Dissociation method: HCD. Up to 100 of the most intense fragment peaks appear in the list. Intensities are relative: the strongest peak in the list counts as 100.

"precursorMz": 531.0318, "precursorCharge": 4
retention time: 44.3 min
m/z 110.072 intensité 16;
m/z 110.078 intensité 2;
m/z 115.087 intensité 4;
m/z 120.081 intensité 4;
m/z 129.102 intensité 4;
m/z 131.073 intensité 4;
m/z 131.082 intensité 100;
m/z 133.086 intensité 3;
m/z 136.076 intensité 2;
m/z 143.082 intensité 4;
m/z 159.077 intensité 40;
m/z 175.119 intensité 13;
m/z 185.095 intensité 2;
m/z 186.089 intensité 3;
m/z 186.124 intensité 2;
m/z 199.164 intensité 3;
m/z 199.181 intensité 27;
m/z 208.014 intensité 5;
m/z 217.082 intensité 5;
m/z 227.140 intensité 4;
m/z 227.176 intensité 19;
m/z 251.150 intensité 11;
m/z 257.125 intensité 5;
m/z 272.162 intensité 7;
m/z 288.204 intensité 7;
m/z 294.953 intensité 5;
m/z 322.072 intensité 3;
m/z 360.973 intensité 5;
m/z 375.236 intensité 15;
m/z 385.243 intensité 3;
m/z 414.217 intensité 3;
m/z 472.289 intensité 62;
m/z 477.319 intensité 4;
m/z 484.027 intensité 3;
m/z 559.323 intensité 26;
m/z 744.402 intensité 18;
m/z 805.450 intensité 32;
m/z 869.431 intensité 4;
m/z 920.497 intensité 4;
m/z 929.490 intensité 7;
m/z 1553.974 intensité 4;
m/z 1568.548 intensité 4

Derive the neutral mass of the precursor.
M = (m/z − 1.00728) × 4 = 2120.098 Da.

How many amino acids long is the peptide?
Residue count: 19.

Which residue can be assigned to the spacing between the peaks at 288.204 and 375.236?
Peak-to-peak difference 87.032; matches serine (S), residue mass 87.032.

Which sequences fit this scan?
* SAIILHYAWHGQGQSPSIR [0.99]

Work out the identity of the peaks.
131.082: a2 | 472.289: y4 | 159.077: b2 | 199.181: internal II-CO | 559.323: y5 | 227.176: internal II | 744.402: y7 | 110.072: H immonium | 375.236: y3 | 175.119: y1 | 251.150: internal LH | 929.490: y9 | 288.204: y2 | 272.162: b3 | 477.319: internal IILH | 186.089: internal GQ | 385.243: b4 | 414.217: internal LHY | 136.076: Y immonium | 185.095: internal SP